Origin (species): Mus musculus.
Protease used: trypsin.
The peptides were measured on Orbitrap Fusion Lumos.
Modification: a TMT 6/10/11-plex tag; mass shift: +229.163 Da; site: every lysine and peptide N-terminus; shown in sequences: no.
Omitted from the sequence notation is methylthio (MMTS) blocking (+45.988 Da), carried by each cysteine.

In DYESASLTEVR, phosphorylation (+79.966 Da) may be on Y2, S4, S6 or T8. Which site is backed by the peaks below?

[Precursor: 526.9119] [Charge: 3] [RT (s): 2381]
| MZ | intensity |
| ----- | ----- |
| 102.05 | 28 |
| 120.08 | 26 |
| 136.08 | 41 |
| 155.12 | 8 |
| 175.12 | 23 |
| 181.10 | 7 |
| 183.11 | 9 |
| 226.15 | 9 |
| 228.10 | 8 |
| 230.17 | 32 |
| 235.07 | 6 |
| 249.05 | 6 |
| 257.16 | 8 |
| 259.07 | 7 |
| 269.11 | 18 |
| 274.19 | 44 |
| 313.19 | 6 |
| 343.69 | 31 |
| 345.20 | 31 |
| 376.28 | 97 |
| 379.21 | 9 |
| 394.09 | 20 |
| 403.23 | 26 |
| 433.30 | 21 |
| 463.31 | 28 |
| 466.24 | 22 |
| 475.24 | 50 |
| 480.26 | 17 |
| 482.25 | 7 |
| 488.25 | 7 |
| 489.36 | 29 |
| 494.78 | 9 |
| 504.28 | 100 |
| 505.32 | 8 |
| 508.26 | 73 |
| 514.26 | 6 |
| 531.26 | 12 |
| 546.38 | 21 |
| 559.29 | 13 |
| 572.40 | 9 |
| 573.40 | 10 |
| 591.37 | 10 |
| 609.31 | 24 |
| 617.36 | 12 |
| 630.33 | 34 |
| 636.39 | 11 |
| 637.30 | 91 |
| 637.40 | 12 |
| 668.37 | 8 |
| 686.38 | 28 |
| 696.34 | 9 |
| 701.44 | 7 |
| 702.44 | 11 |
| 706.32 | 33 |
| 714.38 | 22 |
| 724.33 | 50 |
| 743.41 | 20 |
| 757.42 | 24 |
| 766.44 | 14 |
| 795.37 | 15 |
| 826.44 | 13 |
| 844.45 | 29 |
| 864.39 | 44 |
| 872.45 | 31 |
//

With the modification on S6 there is a fit to b4 at 724.33 and b5 at 795.37; with it on S4 there is not. Putting the modification on S6 matches y4 at 504.28 and y5 at 617.36; putting it on T8 does not. Agreement with b2 at 508.26, b3 at 637.30 and b4 at 724.33 is found for S6 but not for Y2. The residue carrying it is S6: DYESAS(+79.97)LTEVR.

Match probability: 0.99
Peak annotations: 175.12 (y1), 274.19 (y2), 403.23 (y3), 504.28 (y4), 617.36 (y5), 345.20 (b1), 508.26 (b2), 637.30 (b3), 724.33 (b4), 795.37 (b5), 257.16 (y2-NH3), 686.38 (y6-H3PO4), 343.69 (y6-H3PO4++), 757.42 (y7-H3PO4), 379.21 (y7-H3PO4++), 844.45 (y8-H3PO4), 706.32 (b4-H2O), 864.39 (b6-H3PO4), 480.26 (a2), 609.31 (a3), 696.34 (a4), 102.05 (imm E), 136.08 (imm Y), 230.17 (tag ion)